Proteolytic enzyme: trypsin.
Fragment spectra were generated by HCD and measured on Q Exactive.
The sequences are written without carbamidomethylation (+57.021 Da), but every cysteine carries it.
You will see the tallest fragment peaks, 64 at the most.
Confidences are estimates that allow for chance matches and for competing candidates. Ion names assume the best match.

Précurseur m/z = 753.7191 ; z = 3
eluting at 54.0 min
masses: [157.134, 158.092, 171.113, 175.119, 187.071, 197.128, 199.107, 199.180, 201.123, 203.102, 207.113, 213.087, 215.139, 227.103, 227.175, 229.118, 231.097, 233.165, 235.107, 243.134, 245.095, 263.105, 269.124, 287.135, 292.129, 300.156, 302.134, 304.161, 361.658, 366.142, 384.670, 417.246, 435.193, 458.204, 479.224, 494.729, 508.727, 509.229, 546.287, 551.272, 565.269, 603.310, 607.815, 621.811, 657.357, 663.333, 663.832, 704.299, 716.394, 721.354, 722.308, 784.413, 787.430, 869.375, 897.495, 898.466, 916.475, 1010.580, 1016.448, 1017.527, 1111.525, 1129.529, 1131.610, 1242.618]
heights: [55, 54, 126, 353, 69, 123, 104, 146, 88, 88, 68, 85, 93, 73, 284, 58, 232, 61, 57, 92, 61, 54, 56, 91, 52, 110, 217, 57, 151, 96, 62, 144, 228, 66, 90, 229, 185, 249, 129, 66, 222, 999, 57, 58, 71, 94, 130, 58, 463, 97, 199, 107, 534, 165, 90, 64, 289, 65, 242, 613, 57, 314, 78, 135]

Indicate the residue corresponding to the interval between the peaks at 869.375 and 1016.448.
The peaks are 147.073 apart, matching phenylalanine (F) with residue mass 147.068.

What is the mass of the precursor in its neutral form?
2258.135 Da, from (m/z − 1.00728) × 3.

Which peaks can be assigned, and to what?
603.310,y5
1017.527,y9
787.430,y7
716.394,y6
175.119,y1
1129.529,b9
916.475,y8
227.175,int. LI
1016.448,b8
231.097,int. TE
435.193,b7(2+)
565.269,b9(2+)
302.134,int. TEA
722.308,b6
508.727,b8(2+)
869.375,b7
361.658,b6(2+)
199.180,int. LI-CO
417.246,y3
1242.618,b10
663.832,b11-H2O(2+) iso1
546.287,y4
171.113,a2
197.128,int. IT-H2O
300.156,a3
199.107,b2
663.333,b11-H2O(2+)
215.139,int. IT
243.134,int. EI
287.135,y2-NH3
203.102,int. TE-CO
213.087,int. TE-H2O
227.103,int. PE
187.071,int. GE
898.466,y8-H2O
704.299,b6-H2O
621.811,b10(2+)
1111.525,b9-H2O
304.161,y2
158.092,y1-NH3

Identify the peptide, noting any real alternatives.
TPEQEHFFLITEALGEIER
Confidence: secure, 99%